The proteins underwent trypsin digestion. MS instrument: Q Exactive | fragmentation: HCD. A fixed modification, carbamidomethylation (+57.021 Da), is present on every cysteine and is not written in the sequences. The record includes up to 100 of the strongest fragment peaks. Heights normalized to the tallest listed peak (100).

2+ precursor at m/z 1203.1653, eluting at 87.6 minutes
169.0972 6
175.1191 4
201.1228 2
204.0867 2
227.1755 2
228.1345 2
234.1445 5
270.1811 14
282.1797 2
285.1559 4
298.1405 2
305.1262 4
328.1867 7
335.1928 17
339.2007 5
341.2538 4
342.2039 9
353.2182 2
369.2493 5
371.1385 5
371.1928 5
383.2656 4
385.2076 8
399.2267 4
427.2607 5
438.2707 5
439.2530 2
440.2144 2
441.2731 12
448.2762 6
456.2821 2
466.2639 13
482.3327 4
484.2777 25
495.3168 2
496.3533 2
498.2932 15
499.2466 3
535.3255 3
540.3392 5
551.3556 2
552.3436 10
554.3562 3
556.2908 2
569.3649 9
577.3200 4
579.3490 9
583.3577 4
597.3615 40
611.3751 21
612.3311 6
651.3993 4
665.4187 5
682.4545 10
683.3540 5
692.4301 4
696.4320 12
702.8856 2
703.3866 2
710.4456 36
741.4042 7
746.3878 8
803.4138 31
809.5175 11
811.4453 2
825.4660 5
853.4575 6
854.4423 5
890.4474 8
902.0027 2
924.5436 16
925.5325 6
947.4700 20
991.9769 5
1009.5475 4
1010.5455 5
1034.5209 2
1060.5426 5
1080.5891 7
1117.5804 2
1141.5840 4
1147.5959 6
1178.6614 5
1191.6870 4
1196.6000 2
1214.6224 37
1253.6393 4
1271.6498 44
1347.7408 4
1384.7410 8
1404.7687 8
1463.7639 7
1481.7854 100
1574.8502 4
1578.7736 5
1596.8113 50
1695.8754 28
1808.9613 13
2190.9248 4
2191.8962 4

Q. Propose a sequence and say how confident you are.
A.
#1 LGVVDLLVDPLGPGLGSPEEITSK (99%)

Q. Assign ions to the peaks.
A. int(LL) = 227.1755, int(GLG) = 228.1345, y2 = 234.1445, b3 = 270.1811, int(VDL) = 328.1867, y3 = 335.1928, a4 = 341.2538, int(DLL) = 342.2039, b4 = 369.2493, int(GVVD) = 371.1928, int(VDLL) = 441.2731, y4 = 448.2762, a5 = 456.2821, b5-H2O = 466.2639, b5 = 484.2777, int(PLGPGL) = 535.3255, a6 = 569.3649, y5 = 577.3200, b6-H2O = 579.3490, b6 = 597.3615, a7 = 682.4545, b7-H2O = 692.4301, b7 = 710.4456, y15^2 = 741.4042, y7 = 803.4138, b8 = 809.5175, y8 = 890.4474, b9 = 924.5436, y9 = 947.4700, y10 = 1060.5426, y11 = 1117.5804, b12 = 1191.6870, y12 = 1214.6224, y13-H2O = 1253.6393, y13 = 1271.6498, y14 = 1384.7410, y15-H2O = 1463.7639, y15 = 1481.7854, y16 = 1596.8113, y17 = 1695.8754, y18 = 1808.9613

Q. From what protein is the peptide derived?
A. Trifunctional enzyme subunit alpha, mitochondrial (PSYICH_LOCUS4018, A0A9P0CMP8), residues 210 to 233.

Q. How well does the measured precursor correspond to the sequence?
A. The theoretical m/z is 1203.1623, which gives an error of +2.5 ppm.

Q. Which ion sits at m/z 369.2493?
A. Assignment for m/z 369.2493: b4, i.e. the first 4 residues (LGVV), charge 1+.

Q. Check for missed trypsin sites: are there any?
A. No missed sites.